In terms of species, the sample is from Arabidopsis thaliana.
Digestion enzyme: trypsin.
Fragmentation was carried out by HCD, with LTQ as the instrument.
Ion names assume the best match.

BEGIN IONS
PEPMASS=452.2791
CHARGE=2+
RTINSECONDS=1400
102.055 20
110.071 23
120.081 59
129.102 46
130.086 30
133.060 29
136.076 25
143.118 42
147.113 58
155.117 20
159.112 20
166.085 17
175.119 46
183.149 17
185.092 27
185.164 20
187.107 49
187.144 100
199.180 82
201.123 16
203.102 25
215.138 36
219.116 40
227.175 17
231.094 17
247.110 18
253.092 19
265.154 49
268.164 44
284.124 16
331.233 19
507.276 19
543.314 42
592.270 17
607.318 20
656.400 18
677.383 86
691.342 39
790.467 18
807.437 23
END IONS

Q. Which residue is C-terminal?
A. The residue is lysine (K).

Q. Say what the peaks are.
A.
147.113,y1
507.276,y5
677.383,y7
790.467,y8
227.175,b2
656.400,b7
129.102,y1-H2O
130.086,y1-NH3
199.180,a2

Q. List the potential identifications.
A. LLGITTGTK (prob. 99%)

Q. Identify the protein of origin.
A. Jacalin-related lectin 22 (JAL22, O80950), residues 115 to 123 (not unique: other genes encoding it, 8).

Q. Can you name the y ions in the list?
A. y1, y5, y7 and y8.